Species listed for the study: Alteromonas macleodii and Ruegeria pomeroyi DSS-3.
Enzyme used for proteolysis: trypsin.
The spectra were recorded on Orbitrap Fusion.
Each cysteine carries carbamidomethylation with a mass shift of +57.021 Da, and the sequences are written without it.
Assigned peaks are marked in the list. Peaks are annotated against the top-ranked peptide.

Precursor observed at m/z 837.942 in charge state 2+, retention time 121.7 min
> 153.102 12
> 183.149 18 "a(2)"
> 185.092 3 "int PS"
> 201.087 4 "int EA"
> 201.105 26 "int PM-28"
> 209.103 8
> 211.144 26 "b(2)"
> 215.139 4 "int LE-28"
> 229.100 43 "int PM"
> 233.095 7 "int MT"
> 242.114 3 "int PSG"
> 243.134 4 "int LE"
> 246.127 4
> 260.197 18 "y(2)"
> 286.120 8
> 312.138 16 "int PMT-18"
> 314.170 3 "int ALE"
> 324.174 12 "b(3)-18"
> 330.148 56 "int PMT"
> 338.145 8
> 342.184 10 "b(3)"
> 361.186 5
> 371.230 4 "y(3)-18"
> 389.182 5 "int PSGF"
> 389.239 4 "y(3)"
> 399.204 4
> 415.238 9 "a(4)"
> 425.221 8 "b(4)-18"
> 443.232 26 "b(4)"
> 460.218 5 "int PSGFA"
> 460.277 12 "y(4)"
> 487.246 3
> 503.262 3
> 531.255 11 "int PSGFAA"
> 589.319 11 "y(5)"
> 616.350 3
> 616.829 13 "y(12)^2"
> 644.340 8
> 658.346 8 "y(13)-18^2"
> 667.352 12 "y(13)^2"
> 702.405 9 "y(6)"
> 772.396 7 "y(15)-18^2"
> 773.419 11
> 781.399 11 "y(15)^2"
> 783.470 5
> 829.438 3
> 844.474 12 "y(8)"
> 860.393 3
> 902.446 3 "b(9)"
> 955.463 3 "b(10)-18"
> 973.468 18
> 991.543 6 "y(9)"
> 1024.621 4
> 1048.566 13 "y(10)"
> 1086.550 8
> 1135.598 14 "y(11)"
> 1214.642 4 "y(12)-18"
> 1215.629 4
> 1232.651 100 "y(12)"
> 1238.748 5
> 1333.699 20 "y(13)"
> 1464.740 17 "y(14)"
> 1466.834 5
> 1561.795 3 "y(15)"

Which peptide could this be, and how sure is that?
IPMTPSGFAALEAELK
Posterior probability: 0.99